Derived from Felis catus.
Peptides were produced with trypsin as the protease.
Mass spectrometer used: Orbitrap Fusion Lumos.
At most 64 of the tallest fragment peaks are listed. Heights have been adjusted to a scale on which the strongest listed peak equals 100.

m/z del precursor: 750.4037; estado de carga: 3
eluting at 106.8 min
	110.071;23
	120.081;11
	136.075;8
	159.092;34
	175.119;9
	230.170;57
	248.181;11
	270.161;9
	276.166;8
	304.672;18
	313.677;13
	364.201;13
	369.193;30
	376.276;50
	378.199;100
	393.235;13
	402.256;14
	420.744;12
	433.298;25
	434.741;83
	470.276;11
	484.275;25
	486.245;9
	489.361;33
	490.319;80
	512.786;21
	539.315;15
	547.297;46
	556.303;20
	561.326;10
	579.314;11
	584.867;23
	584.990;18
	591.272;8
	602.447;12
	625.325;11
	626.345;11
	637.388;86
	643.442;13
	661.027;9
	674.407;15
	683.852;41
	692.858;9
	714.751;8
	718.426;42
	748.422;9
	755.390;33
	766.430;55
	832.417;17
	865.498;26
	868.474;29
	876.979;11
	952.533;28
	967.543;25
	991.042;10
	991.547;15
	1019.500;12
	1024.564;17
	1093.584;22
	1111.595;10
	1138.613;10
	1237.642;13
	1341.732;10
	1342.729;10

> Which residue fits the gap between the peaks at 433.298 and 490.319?
Gap of 57.021 observed, consistent with residue mass 57.021 for glycine (G).

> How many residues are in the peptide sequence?
17 residues.

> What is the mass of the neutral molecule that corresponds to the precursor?
The m/z less the proton mass (1.00728), all multiplied by 3, is 2248.189 Da.

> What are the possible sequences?
[+229.1629]-TAHSELVGSWSVEFGGK[+229.1629], probability 99%

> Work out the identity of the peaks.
{"y1": 376.276, "y2": 433.298, "y3": 490.319, "y4": 637.388, "y5": 766.430, "y6": 865.498, "y7": 952.533, "y8": 1138.613, "b2": 402.256, "b3": 539.315, "b3 2+": 270.161, "b4": 626.345, "b4 2+": 313.677, "b5": 755.390, "b5 2+": 378.199, "b6": 868.474, "b6 2+": 434.741, "b7": 967.543, "b7 2+": 484.275, "b8": 1024.564, "b8 2+": 512.786, "b9": 1111.595, "b9 2+": 556.303, "b11 2+": 692.858, "y5-H2O": 748.422, "b4-H2O 2+": 304.672, "b5-H2O 2+": 369.193, "b9-H2O": 1093.584, "b9-H2O 2+": 547.297, "b11-H2O 2+": 683.852, "immonium H": 110.071, "immonium F": 120.081, "immonium W": 159.092, "tag ion": 230.170}
Probably co-isolated: [+229.1629]-YPALHK[+229.1629]PENQDIDWGALEGETR, 4+, precursor 750.14. Ions: y1 175.119, y2 276.166, b3 561.326, y5 591.272, b4 674.407, y8 832.417